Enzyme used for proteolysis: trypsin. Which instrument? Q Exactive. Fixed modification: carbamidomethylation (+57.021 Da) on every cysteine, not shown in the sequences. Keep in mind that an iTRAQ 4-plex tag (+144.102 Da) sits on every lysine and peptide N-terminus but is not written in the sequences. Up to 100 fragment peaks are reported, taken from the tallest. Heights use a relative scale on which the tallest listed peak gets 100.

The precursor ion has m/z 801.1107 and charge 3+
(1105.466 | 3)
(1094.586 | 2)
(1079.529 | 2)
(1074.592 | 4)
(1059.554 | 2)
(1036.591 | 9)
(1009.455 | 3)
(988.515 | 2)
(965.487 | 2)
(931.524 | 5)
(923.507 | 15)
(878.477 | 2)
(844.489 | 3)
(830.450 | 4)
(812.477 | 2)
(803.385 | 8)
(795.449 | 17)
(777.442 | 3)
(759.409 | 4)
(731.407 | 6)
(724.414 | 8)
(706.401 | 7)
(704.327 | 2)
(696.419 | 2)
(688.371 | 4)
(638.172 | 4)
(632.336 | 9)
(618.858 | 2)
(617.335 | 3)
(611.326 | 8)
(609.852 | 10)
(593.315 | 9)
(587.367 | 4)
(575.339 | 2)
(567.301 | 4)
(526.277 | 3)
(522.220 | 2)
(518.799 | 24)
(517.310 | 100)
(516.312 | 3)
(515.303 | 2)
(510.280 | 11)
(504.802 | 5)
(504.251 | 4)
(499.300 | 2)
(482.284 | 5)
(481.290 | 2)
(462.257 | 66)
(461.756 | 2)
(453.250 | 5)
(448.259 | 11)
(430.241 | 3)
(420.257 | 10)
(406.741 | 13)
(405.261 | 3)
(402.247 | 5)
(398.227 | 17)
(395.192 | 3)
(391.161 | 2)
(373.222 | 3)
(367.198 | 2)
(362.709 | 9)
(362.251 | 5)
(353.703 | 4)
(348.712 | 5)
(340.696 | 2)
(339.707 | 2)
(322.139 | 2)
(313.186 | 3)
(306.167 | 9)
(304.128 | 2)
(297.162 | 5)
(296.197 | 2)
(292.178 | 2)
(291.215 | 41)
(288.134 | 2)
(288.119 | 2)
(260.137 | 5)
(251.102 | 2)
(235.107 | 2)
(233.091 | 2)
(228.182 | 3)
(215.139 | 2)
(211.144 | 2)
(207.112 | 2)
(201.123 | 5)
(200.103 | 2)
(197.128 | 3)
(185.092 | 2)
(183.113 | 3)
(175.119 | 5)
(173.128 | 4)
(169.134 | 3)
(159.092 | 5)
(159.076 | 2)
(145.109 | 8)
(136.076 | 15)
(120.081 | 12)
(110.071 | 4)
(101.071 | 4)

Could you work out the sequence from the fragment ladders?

The 3+ precursor ion, m/z 801.1107, has neutral mass 2400.310 Da.

The y ions, taken from the C-terminus, build up from water plus a proton (19.018):
y1 291.215: +272.197 = K(+144.10)
y2 420.257: +129.042 = E
y3 517.310: +97.053 = P
y4 632.336: +115.026 = D
y5 731.407: +99.071 = V
y6 844.489: +113.082 = L/I
y7 931.524: +87.035 = S
y8 1094.586: +163.062 = Y
Between the last y ion and the whole peptide (MH+): 1306.73 = an unresolved gap

Reading from the N-terminal end, the b series starts at a proton (1.007):
b1 260.137: +259.130 = D with the terminal +144.10
b2 373.222: +113.085 = L/I
b3 510.280: +137.058 = H
b4 611.326: +101.046 = T
b5 724.414: +113.088 = L/I
b6 795.449: +71.035 = A
b7 923.507: +128.058 = Q
b8 1036.591: +113.084 = L/I

Between the cleavages of b 1036.591 and y 1094.586, by the precursor mass: 271.15 = tentatively D + R, order unknown

These steps get as far as DLHTLAQL[271.15]YSLVDPEK, leaving the gaps open. L stands for leucine or isoleucine, which have the same mass.

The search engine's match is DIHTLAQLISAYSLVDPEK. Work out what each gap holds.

Gap 271.15 -> ISA (271.153)
Peptide mass: 2400.314 Da (calculated).

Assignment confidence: 99%
Matched peaks: [(291.22, "y1"), (420.26, "y2"), (517.31, "y3"), (632.34, "y4"), (731.41, "y5"), (844.49, "y6"), (931.52, "y7"), (1094.59, "y8"), (260.14, "b1"), (373.22, "b2"), (510.28, "b3"), (611.33, "b4"), (306.17, "b4(2+)"), (724.41, "b5"), (362.71, "b5(2+)"), (795.45, "b6"), (398.23, "b6(2+)"), (923.51, "b7"), (462.26, "b7(2+)"), (1036.59, "b8"), (518.80, "b8(2+)"), (575.34, "b9(2+)"), (618.86, "b10(2+)"), (402.25, "y2-H2O"), (499.30, "y3-H2O"), (830.45, "y14-H2O(2+)"), (593.32, "b4-H2O"), (297.16, "b4-H2O(2+)"), (706.40, "b5-H2O"), (353.70, "b5-H2O(2+)"), (777.44, "b6-H2O"), (453.25, "b7-H2O(2+)"), (609.85, "b10-H2O(2+)"), (482.28, "a3"), (696.42, "a5"), (159.08, "internal-SA"), (173.13, "internal-IS-CO"), (183.11, "internal-IS-H2O"), (197.13, "internal-TL-H2O"), (200.10, "internal-AQ"), (201.12, "internal-IS"), (207.11, "internal-AY-CO"), (215.14, "internal-TL"), (233.09, "internal-YS-H2O"), (235.11, "internal-AY"), (251.10, "internal-YS"), (304.13, "internal-SAY-H2O"), (313.19, "internal-LAQ"), (322.14, "internal-SAY"), (101.07, "immonium Q"), (110.07, "immonium H"), (136.08, "immonium Y"), (145.11, "cleaved tag")]